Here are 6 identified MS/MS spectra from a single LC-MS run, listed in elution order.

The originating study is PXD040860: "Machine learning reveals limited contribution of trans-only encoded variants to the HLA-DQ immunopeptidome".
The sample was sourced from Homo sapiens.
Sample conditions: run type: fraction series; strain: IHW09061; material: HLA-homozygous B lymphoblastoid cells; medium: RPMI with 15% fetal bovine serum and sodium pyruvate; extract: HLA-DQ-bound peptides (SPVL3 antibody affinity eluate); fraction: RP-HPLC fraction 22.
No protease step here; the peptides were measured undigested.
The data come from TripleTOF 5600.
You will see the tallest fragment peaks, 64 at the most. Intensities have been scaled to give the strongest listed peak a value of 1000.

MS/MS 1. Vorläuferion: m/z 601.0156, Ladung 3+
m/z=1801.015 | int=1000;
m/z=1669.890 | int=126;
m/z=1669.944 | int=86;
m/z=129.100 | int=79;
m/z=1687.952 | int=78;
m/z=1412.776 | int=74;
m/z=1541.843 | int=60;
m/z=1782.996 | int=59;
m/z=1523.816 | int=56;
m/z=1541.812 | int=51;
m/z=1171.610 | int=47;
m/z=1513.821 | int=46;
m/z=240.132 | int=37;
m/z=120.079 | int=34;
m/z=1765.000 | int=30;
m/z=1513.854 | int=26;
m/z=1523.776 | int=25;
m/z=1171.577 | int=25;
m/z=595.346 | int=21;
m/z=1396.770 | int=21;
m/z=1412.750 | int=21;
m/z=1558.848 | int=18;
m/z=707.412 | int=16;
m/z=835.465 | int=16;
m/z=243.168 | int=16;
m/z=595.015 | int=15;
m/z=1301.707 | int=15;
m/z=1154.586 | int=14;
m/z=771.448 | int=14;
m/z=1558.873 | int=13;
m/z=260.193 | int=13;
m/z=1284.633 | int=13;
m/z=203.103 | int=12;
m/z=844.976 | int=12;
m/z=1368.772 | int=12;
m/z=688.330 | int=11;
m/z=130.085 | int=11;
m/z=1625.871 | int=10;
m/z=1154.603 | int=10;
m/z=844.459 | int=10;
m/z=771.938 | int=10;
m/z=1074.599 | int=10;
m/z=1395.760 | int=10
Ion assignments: {"260.193": "y2", "203.103": "b2", "688.330": "b6", "1171.610": "b10", "1412.776": "b12", "1541.843": "b13", "771.448": "b13^2", "1669.944": "b14", "835.465": "b14^2", "243.168": "y2-17", "1154.586": "b10-17", "1395.760": "b12-17", "1523.816": "b13-18", "1513.854": "a13", "595.015": "prec-18^3", "595.346": "prec-17^3", "1801.015": "prec", "771.938": "b13^2 iso1"}
Peptide: TTAEREIVRDIKEKL
How sure: 0.90
PTMs: none | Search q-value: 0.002 | Stretches of unproven order: A3-E6, I7-D10, I11-K12

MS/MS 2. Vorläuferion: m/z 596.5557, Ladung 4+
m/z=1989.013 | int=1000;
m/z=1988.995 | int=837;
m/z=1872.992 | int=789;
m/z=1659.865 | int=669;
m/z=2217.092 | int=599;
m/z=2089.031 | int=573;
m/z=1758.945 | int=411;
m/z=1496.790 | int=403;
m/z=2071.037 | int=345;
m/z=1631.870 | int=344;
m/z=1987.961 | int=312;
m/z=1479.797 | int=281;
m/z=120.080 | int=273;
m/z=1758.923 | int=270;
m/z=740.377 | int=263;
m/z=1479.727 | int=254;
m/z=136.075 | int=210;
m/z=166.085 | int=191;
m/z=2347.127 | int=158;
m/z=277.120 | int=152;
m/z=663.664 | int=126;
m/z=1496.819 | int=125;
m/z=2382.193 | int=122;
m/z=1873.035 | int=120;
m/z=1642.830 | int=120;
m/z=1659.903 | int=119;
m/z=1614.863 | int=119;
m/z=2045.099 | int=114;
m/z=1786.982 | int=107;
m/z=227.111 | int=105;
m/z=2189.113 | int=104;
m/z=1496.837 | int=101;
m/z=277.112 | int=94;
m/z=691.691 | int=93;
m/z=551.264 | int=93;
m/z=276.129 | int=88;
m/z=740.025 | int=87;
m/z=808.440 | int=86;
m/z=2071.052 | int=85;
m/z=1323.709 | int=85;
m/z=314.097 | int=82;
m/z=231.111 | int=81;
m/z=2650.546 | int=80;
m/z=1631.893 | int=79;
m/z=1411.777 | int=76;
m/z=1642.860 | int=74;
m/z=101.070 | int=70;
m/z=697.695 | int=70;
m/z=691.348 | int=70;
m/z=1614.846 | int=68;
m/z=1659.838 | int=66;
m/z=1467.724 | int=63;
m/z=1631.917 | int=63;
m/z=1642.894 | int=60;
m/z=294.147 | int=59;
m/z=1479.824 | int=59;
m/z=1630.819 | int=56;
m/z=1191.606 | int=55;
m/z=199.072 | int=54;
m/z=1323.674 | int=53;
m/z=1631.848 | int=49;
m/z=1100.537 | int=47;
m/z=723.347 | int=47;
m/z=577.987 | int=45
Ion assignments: {"166.085": "y1", "294.147": "y2", "740.377": "b7", "1496.819": "b14", "1659.865": "b15", "1758.945": "b16", "1988.995": "b18", "663.664": "b18^3", "740.025": "b20^3", "276.129": "y2-18", "277.120": "y2-17", "227.111": "b2-17", "723.347": "b7-17", "1323.709": "b12-17", "1479.797": "b14-17", "1642.830": "b15-17", "1100.537": "b20-18^2", "1631.870": "a15", "101.070": "imm(Q)", "120.080": "imm(F)", "136.075": "imm(Y)"}
Peptide: SRPGRGEPRFISVGYVDDTQF
How sure: 0.90
PTMs: none | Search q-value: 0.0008 | Stretches of unproven order: S1-E7, P8-G14

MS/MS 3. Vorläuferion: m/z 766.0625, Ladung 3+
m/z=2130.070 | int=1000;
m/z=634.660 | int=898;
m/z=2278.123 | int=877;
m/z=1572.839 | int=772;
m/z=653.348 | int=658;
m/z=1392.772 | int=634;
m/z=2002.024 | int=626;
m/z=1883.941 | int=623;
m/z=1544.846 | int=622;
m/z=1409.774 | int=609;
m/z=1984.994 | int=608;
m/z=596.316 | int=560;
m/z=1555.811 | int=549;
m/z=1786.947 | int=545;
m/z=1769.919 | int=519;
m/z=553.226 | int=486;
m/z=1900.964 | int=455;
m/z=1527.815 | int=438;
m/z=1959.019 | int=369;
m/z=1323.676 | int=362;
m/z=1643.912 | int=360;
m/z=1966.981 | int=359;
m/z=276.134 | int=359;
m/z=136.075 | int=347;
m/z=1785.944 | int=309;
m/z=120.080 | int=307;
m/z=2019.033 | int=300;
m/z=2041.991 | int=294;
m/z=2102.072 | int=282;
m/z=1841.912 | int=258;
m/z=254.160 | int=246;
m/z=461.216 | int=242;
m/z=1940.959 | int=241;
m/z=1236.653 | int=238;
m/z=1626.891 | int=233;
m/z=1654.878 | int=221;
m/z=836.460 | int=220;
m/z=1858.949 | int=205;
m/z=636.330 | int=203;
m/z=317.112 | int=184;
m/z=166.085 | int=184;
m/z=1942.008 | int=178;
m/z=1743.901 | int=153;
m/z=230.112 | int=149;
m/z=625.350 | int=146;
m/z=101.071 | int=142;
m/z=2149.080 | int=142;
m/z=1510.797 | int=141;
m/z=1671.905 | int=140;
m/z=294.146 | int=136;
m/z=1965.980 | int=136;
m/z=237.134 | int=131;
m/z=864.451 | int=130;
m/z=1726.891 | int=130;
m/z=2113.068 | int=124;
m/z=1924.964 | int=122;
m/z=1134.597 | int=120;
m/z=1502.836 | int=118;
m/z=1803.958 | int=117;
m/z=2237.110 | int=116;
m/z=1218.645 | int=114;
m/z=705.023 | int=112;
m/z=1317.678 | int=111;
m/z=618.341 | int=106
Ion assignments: {"166.085": "y1", "294.146": "y2", "254.160": "b2", "653.348": "b6", "1409.774": "b13", "1572.839": "b14", "1671.905": "b15", "836.460": "b15^2", "1786.947": "b16", "276.134": "y2-18", "237.134": "b2-17", "636.330": "b6-17", "1236.653": "b11-17", "618.341": "b11-18^2", "1392.772": "b13-17", "1555.811": "b14-17", "1654.878": "b15-17", "1769.919": "b16-17", "1883.941": "b17-18", "1984.994": "b18-18", "2113.068": "b19-18", "625.350": "a6", "1544.846": "a14", "1643.912": "a15", "101.071": "imm(Q)", "120.080": "imm(F)", "136.075": "imm(Y)"}
Peptide: RPGRGEPRFISVGYVDDTQF
How sure: 0.90
PTMs: none | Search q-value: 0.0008 | Stretches of unproven order: R1-P2, G3-E6, P7-G13, D17-T18

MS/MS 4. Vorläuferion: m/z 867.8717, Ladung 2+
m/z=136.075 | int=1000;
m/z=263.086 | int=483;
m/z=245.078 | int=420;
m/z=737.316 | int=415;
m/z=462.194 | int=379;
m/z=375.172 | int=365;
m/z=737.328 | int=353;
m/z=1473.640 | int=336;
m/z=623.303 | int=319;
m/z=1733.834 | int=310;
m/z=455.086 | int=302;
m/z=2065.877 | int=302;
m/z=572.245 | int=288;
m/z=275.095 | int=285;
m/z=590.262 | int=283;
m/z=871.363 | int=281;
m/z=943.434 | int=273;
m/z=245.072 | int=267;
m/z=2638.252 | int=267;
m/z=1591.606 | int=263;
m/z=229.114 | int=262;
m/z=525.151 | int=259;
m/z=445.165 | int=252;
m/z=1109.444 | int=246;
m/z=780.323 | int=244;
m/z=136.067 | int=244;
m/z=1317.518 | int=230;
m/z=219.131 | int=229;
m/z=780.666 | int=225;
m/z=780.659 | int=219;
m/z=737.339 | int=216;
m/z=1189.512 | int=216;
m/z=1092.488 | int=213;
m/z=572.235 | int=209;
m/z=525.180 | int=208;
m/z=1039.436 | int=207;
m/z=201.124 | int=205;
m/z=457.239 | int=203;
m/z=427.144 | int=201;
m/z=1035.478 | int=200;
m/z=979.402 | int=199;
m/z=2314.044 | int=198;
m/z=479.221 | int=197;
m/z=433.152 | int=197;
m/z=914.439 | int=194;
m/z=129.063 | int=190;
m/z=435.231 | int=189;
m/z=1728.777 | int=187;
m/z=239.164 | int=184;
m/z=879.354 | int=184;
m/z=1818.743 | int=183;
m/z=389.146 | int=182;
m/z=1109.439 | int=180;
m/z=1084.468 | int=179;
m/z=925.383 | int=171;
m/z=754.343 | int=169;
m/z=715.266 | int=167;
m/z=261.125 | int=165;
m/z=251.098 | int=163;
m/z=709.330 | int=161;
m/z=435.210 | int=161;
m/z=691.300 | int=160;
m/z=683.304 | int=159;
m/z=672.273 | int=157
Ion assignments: {"263.086": "y2", "375.172": "b3", "462.194": "b4", "590.262": "b5", "737.328": "b6", "1109.444": "b9", "245.078": "y2-18", "737.316": "y6-18", "445.165": "b4-17", "572.245": "b5-18", "709.330": "a6", "479.221": "int YSLD", "136.075": "imm(Y)"}
Peptide: NPYSQFQDEYSLDE
How sure: 0.90
PTMs: none | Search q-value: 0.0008 | Stretches of unproven order: N1-Y3, Q7-E9, Y10-L12, D13-E14

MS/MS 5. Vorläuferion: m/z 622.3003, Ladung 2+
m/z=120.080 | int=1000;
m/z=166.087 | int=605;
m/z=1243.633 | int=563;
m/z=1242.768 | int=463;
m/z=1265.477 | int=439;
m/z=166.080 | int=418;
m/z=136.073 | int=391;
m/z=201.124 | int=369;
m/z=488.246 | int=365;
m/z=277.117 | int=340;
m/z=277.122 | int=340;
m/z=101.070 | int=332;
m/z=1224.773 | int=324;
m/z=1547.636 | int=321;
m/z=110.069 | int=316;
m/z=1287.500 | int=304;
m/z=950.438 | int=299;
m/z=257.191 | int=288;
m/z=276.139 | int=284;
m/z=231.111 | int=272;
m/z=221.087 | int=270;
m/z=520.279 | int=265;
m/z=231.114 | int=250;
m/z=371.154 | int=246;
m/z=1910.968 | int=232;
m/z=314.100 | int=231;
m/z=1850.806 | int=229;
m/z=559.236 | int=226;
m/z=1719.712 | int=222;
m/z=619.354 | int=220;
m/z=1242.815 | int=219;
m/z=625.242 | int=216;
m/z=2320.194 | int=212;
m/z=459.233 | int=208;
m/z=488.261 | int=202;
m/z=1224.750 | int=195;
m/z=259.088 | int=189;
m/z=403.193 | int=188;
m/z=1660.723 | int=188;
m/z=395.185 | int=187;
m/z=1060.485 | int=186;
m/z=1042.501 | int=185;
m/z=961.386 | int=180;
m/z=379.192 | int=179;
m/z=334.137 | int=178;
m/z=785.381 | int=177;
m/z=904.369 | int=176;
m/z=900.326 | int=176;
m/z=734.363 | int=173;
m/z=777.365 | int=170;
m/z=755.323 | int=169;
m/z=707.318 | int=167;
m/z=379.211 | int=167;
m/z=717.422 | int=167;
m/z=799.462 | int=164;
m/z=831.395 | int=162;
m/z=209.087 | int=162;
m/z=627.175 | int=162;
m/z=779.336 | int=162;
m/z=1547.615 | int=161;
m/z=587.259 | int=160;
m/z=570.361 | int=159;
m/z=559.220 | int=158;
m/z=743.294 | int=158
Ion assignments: {"166.087": "y1", "395.185": "y3", "625.242": "y5", "201.124": "b2", "520.279": "b5", "619.354": "b6", "734.363": "b7", "950.438": "b9", "276.139": "y2-18", "277.117": "y2-17", "831.395": "b8-18", "1060.485": "b10-18", "101.070": "imm(Q)", "120.080": "imm(F)", "136.073": "imm(Y)"}
Peptide: ISVGYVDDTQF
How sure: 0.95
PTMs: none | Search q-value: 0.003 | Stretches of unproven order: I1-S2, V3-Y5

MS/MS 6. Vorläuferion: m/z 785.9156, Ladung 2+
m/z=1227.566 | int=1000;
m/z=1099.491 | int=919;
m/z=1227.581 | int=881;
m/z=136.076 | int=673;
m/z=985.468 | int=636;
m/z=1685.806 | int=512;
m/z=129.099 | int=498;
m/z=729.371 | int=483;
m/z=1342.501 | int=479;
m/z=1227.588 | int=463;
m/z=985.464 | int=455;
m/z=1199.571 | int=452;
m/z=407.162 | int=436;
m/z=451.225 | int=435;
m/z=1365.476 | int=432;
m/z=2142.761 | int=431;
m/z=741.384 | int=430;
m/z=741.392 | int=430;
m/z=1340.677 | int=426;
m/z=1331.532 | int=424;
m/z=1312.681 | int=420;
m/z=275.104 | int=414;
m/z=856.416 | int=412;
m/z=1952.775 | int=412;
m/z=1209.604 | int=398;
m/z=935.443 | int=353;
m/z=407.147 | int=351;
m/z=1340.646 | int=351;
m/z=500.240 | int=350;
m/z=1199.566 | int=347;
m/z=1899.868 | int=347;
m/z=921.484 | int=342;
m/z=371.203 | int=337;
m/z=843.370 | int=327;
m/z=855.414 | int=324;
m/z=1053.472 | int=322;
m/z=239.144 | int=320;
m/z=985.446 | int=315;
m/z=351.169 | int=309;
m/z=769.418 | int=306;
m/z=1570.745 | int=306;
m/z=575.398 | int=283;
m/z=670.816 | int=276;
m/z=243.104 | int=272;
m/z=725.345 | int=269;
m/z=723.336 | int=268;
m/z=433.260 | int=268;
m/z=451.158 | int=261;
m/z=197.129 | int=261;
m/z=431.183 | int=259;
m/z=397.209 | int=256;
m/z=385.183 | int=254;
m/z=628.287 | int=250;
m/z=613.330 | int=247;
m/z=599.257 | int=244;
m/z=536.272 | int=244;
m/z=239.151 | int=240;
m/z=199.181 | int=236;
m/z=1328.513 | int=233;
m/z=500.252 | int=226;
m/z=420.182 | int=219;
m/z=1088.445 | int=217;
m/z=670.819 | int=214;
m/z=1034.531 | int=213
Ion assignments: {"500.252": "b4", "613.330": "b5", "741.392": "b6", "371.203": "b6^2", "856.416": "b7", "985.464": "b8", "1099.491": "b9", "1227.566": "b10", "1340.646": "b11", "670.819": "b11^2", "1199.566": "a10"}
Peptide: DIRDIQDENQLLV
How sure: 0.99
PTMs: none | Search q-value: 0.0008 | Stretches of unproven order: D1-D4, L12-V13